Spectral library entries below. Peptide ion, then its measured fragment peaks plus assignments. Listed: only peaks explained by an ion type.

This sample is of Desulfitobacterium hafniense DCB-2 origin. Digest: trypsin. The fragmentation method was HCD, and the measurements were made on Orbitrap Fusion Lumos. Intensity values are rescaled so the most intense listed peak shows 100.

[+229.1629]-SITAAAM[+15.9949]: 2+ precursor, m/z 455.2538
<102.056, 2> <y1-CH4SO+>
<143.083, 1> <int AA>
<166.055, 79> <y1+>
<173.094, 37> <y2-CH4SO+>
<219.082, 1> <y2-H2O+>
<230.173, 14> <tag ion>
<237.093, 24> <y2+>
<244.132, 4> <y3-CH4SO+>
<289.211, 6> <a1+>
<317.206, 28> <b1+>
<402.296, 13> <a2+>
<412.281, 3> <b2-H2O+>
<423.255, 2> <parent-CH4SO++>
<430.292, 29> <b2+>
<503.345, 8> <a3+>
<513.330, 21> <b3-H2O+>
<531.340, 73> <b3+>
<574.383, 21> <a4+>
<584.367, 19> <b4-H2O+>
<602.378, 100> <b4+>
<645.421, 13> <a5+>
<655.405, 1> <b5-H2O+>
<673.416, 51> <b5+>
<716.459, 2> <a6+>
<744.454, 6> <b6+>
Probability: 99%

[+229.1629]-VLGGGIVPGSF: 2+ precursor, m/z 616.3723
<120.082, 7> <imm. F>
<145.062, 6> <int GS>
<155.083, 30> <int PG>
<166.088, 23> <y1+>
<230.172, 32> <tag ion>
<235.110, 25> <y2-H2O+>
<242.116, 37> <int PGS>
<253.121, 21> <y2+>
<292.132, 7> <y3-H2O+>
<301.247, 11> <a1+>
<310.143, 7> <y3+>
<329.242, 27> <b1+>
<389.185, 14> <y4-H2O+>
<407.197, 28> <y4+>
<442.326, 13> <b2+>
<556.370, 16> <b4+>
<585.398, 9> <a5+>
<613.393, 100> <b5+>
<698.483, 59> <a6+>
<726.478, 63> <b6+>
<797.550, 16> <a7+>
<825.547, 26> <b7+>
Probability: 99%

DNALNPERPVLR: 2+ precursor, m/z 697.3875
<112.088, 5> <imm. R-NH3>
<158.094, 11> <y1-NH3+>
<169.135, 6> <int PV-CO>
<175.121, 48> <y1+>
<186.089, 7> <int NA>
<197.130, 6> <int PV>
<199.109, 3> <int PE-CO>
<202.084, 8> <a2+>
<212.069, 9> <b2-H2O+>
<213.053, 10> <b2-NH3+>
<227.105, 5> <int PE>
<230.079, 100> <b2+>
<271.179, 8> <y2-NH3+>
<273.122, 4> <a3+>
<283.106, 4> <b3-H2O+>
<284.090, 4> <b3-NH3+>
<288.206, 4> <y2+>
<299.174, 6> <int NAL>
<301.117, 61> <b3+>
<383.207, 7> <int PER>
<414.202, 5> <b4+>
<425.255, 10> <y7-NH3++>
<433.768, 11> <y7++>
<467.302, 8> <y4-NH3+>
<482.276, 6> <y8-NH3++>
<484.329, 29> <y4+>
<490.790, 4> <y8++>
<547.332, 4> <y9++>
<582.851, 5> <y10++>
<623.404, 11> <y5-NH3+>
<639.873, 27> <y11++>
<640.431, 4> <y5+>
<688.874, 4> <parent-NH3++>
<752.447, 8> <y6-NH3+>
<849.500, 57> <y7-NH3+>
<866.527, 10> <y7+>
<910.443, 3> <b8+>
<963.544, 31> <y8-NH3+>
<980.571, 5> <y8+>
<1076.629, 16> <y9-NH3+>
<1147.667, 4> <y10-NH3+>
<1191.656, 19> <a11+>
<1219.651, 4> <b11+>
Probability: 99%

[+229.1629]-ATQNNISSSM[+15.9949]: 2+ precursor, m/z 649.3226
<166.055, 77> <y1+>
<189.089, 26> <y2-CH4SO+>
<201.125, 3> <int IS>
<230.116, 3> <int TQ>
<230.172, 32> <tag ion>
<235.077, 14> <y2-H2O+>
<253.088, 51> <y2+>
<273.215, 13> <a1+>
<301.210, 28> <b1+>
<322.110, 5> <y3-H2O+>
<340.120, 4> <y3+>
<374.263, 7> <a2+>
<384.248, 9> <b2-H2O+>
<402.259, 30> <b2+>
<502.323, 8> <a3+>
<512.308, 8> <b3-H2O+>
<530.318, 44> <b3+>
<616.366, 14> <a4+>
<644.362, 55> <b4+>
<730.410, 33> <a5+>
<740.395, 4> <b5-H2O+>
<741.379, 11> <b5-NH3+>
<758.405, 100> <b5+>
<843.495, 19> <a6+>
<871.490, 19> <b6+>
<930.523, 3> <a7+>
<940.512, 4> <b7-H2O+>
<958.522, 11> <b7+>
<1027.546, 3> <b8-H2O+>
Probability: 99%